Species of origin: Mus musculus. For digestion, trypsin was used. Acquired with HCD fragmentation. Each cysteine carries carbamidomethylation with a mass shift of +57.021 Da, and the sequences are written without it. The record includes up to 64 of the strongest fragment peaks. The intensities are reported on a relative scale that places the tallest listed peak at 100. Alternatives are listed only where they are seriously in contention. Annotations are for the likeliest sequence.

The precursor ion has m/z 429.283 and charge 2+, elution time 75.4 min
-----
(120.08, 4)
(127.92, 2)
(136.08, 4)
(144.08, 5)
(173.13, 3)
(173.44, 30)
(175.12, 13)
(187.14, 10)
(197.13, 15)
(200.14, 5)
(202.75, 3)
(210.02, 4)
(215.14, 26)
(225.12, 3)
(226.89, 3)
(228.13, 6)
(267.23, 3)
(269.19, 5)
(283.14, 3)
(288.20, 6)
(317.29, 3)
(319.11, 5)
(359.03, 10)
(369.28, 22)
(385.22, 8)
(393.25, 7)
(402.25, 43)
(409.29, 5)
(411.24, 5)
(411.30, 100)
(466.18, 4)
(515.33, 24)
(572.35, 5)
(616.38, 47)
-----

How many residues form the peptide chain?
Number of residues: 7.

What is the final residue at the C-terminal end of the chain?
Arginine, written R.

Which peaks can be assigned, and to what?
175.12,y1
288.20,y2
402.25,y3
515.33,y4
215.14,b2
385.22,y3-NH3
197.13,b2-H2O
187.14,a2

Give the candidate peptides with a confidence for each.
TLKINLR
Estimated confidence: high, 98%

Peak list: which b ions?
b2.

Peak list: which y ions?
y1, y2, y3 and y4.

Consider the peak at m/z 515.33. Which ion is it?
The annotation at m/z 515.33 is y4, which stands for the last 4 residues (INLR), charge 1+.